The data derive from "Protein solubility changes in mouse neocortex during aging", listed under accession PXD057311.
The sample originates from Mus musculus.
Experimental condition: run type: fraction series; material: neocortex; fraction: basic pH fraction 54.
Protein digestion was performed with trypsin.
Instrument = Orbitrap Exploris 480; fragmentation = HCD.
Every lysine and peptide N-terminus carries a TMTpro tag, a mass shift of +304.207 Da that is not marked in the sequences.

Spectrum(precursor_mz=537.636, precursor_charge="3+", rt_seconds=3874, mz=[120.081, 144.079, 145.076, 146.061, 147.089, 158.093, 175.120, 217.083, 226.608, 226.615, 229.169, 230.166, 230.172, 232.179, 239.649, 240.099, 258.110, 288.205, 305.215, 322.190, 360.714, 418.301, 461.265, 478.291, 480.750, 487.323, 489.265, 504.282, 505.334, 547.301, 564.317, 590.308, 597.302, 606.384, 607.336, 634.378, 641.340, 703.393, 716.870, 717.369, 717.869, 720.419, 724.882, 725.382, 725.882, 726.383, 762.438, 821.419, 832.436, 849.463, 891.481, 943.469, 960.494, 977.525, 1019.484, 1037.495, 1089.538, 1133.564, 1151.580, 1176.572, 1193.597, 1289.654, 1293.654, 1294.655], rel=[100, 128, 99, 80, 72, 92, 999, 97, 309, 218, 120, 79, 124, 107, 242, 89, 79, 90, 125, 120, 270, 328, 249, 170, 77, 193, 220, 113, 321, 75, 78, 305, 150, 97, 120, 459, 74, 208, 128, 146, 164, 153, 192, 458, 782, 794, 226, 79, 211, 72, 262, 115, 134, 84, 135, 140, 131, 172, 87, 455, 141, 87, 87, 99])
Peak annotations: 175.120 = y1, 478.291 = y3, 239.649 = y3++, 607.336 = y4, 720.419 = y5, 360.714 = y5++, 849.463 = y6, 977.525 = y7, 489.265 = y7++, 1193.597 = y9, 597.302 = y9++, 418.301 = b1, 505.334 = b2, 634.378 = b3, 762.438 = b4, 891.481 = b5, 158.093 = y1-NH3, 461.265 = y3-NH3, 590.308 = y4-NH3, 703.393 = y5-NH3, 832.436 = y6-NH3, 960.494 = y7-NH3, 480.750 = y7-NH3++, 1089.538 = y8-NH3, 1176.572 = y9-NH3, 487.323 = b2-H2O, 606.384 = a3, 217.083 = int(SE), 240.099 = int(EQ-H2O), 258.110 = int(EQ), 120.081 = F immonium, 305.215 = cleaved tag
Matches:
- LSEQELEFRR: confident
Mods: only the fixed ones; Elemental formula: C64[13C]7H116N18[15N]2O22; Calculated mass: 1609.8749 Da; Share of listed intensity explained: 55%; Bond coverage: 8 of 9; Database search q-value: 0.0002; Protein: MICOS complex subunit Mic60 (Immt, Q8CAQ8); Position in protein: 516-525; Protein's organism: Mus musculus; Observed mass: 1609.886 Da